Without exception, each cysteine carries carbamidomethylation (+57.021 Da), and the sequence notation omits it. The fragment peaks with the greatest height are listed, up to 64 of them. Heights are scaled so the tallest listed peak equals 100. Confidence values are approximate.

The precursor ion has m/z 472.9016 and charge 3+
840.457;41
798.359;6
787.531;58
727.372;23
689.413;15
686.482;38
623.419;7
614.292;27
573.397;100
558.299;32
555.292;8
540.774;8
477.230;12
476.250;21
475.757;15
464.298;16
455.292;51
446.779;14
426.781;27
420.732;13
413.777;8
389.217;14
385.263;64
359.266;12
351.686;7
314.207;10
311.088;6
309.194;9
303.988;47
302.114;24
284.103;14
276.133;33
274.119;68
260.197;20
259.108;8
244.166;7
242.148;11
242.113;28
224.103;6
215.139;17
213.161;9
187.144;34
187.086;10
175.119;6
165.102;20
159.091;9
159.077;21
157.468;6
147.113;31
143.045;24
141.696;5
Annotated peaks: 147.11 [y1], 477.23 [y4], 614.29 [y5], 727.37 [y6], 840.46 [y7], 420.73 [y7^2], 558.30 [y9^2], 302.11 [b2], 475.76 [y8-18^2], 476.25 [y8-17^2], 284.10 [b2-18], 274.12 [a2], 389.22 [internal-FQL], 159.09 [imm(W)]
What it could be:
- DWFQLLHENSK [0.99]
Mods: none
Chemical formula: C65H93N17O19
Precursor mass error: -0.3 ppm
Backbone bonds with an ion: 6 of 10
From protein: Testican-2 (SPOCK2, A0AAA9TT86)
Precursor neutral mass: 1415.683 Da
Order not fixed by the main ion series: D1-W2, F3-Q4, E8-S10
Another precursor seems to contribute: GTTITLVLK (2+, m/z 473.30): 159.08 [b2], 260.20 [y2], 359.27 [y3], 573.40 [y5], 686.48 [y6], 787.53 [y7]

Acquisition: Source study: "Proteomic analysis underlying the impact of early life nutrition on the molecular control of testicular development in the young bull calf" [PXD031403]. Origin (species): Bos taurus. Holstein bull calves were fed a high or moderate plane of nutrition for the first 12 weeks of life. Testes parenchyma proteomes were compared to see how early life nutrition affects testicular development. Sample details: material: testes parenchyma. Proteins were digested with trypsin. How were the spectra acquired? On Q Exactive, using HCD.